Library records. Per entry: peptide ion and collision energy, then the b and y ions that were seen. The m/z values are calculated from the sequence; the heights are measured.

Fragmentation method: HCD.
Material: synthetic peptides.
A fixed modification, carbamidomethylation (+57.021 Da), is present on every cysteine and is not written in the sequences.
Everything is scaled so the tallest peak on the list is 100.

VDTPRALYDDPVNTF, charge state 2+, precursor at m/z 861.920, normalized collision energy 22
166.0863 4 y1
215.1026 3 b2
267.1339 41 y2
316.1503 3 b3
381.1768 30 y3
569.3042 4 b5
573.7749 3 b10 2+
577.2980 35 y5
622.3013 21 b11 2+
640.3413 4 b6
671.8355 14 b12 2+
692.3250 8 y6
704.3488 9 y12 2+
728.8570 50 b13 2+
753.4254 18 b7
754.8726 8 y13 2+
779.3808 100 b14 2+
807.3519 5 y7
916.4887 14 b8
970.4153 7 y8
1031.5156 16 b9
1083.4993 2 y9
1146.5426 59 b10
1243.5953 5 b11
1342.6637 69 b12
1407.6903 2 y12
1456.7067 20 b13

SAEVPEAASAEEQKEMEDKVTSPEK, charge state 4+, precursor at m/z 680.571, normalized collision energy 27
147.1128 2 y1
159.0764 17 b2
288.1190 34 b3
373.2082 1 y3
387.1874 9 b4
561.2878 1 y5
582.2842 1 y10 2+
660.3563 1 y6
703.0002 2 y19 3+
774.8823 1 y13 2+
778.3653 100 y21 3+
811.3881 8 y22 3+
854.4023 2 y23 3+
903.9249 2 y15 2+
939.4435 3 y16 2+
982.9595 6 y17 2+
1018.4781 4 y18 2+
1053.9966 8 y19 2+
1118.5179 4 y20 2+
1163.5613 1 y10
1167.0443 4 y21 2+

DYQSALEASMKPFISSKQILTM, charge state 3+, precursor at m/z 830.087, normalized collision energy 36
150.0583 17 y1
251.1060 100 y2
279.0975 17 b2
364.1901 2 y3
407.1561 12 b3
494.1881 6 b4
565.2253 3 b5
632.8521 1 y11 2+
678.3093 3 b6
696.8996 1 y12 2+
733.4277 1 y6
791.3845 1 b14 2+
805.9359 1 y14 2+
807.3519 1 b7
820.4597 1 y7
841.4544 2 y15 2+
878.3890 1 b8
905.9757 2 y16 2+
907.4918 4 y8
962.5178 2 y17 2+
998.0363 1 y18 2+
1006.4933 1 b18 2+
1105.5817 1 y20 2+
1264.6970 5 y11

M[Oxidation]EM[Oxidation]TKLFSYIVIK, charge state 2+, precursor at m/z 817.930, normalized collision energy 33
147.1128 100 y1
260.1969 99 y2
277.0853 19 b2
359.2653 50 y3
424.1207 20 b3
472.3493 11 y4
582.2592 20 b9 2+
679.8912 13 y11 2+
722.4447 18 y6
869.5131 24 y7
913.4158 12 b7
982.5972 33 y8
1000.4478 23 b8
1163.5111 43 b9
1211.7399 10 y10
1276.5952 13 b10

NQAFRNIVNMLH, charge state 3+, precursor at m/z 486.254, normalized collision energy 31
156.0768 100 y1
243.1088 18 b2
257.6258 1 y4 2+
269.1608 18 y2
307.1600 2 y5 2+
314.1459 4 b3
366.1828 2 b6 2+
400.2013 6 y3
422.7249 1 b7 2+
472.2591 1 b8 2+
498.7740 3 y8 2+
514.2442 30 y4
529.2805 1 b9 2+
572.3082 24 y9 2+
607.8268 38 y10 2+
613.3126 17 y5
617.3154 1 b5
726.3967 1 y6
731.3583 6 b6
844.4424 3 b7
1057.5537 1 b9

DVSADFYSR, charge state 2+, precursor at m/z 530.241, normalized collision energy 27
175.1190 1 y1
215.1026 38 b2
262.1510 3 y2
286.6450 1 y4 2+
302.1347 7 b3
344.1585 1 y5 2+
373.1718 1 b4
379.6770 1 y6 2+
423.1931 3 y7 2+
425.2143 8 y3
472.7273 1 y8 2+
488.1987 1 b5
572.2827 15 y4
635.2672 1 b6
687.3097 28 y5
758.3468 18 y6
798.3304 1 b7
845.3788 100 y7

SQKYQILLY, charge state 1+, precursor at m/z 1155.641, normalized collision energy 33
216.0979 71 b2
295.1652 5 y2
344.1928 38 b3
507.2562 100 b4
635.3148 75 b5
748.3988 78 b6
861.4828 47 b7
940.5502 4 y7
974.5670 17 b8

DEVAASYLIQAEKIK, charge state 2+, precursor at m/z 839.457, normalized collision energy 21
147.1128 36 y1
245.0768 71 b2
260.1969 29 y2
344.1452 77 b3
388.2918 47 y3
415.1823 69 b4
486.2195 62 b5
517.3344 19 y4
573.2515 23 b6
588.3715 27 y5
596.8505 11 y10 2+
632.3690 25 y11 2+
667.8876 100 y12 2+
716.4301 69 y6
717.4218 93 y13 2+
736.3148 14 b7
781.9431 50 y14 2+
829.5142 93 y7
849.3989 44 b8
942.5983 62 y8
962.4829 35 b9
1090.5415 6 b10
1105.6616 49 y9
1192.6936 85 y10
1263.7307 51 y11
1290.6212 12 b12
1531.8003 20 b14

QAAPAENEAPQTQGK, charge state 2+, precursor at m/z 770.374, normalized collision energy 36
147.1128 4 y1
200.1030 35 b2
204.1343 15 y2
271.1401 34 b3
332.1928 9 y3
368.1928 1 b4
433.2405 25 y4
551.2622 1 y10 2+
561.2991 3 y5
568.2725 1 b6
635.3071 11 y12 2+
658.3519 100 y6
670.8257 2 y13 2+
729.3890 28 y7
858.4316 8 y8
972.4745 13 y9
1101.5171 10 y10
1172.5542 9 y11
1269.6069 19 y12
1340.6440 2 y13

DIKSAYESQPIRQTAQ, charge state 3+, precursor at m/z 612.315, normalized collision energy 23
147.0764 56 y1
218.1135 7 y2
229.1183 18 b2
319.1612 2 y3
339.6765 2 b6 2+
357.2133 4 b3
404.1978 25 b7 2+
407.2325 52 y7 2+
447.2198 12 y4
447.7138 21 b8 2+
471.2618 2 y8 2+
511.7431 17 b9 2+
515.2824 8 b5
560.2695 4 b10 2+
603.3209 20 y5
678.3457 16 b6
694.8621 6 b12 2+
716.4050 3 y6
739.8654 5 y13 2+
758.8914 9 b13 2+
807.3883 30 b7
809.4152 28 b14 2+
813.4577 100 y7
844.9338 68 b15 2+
894.4203 8 b8
941.5163 2 y8
1022.4789 18 b9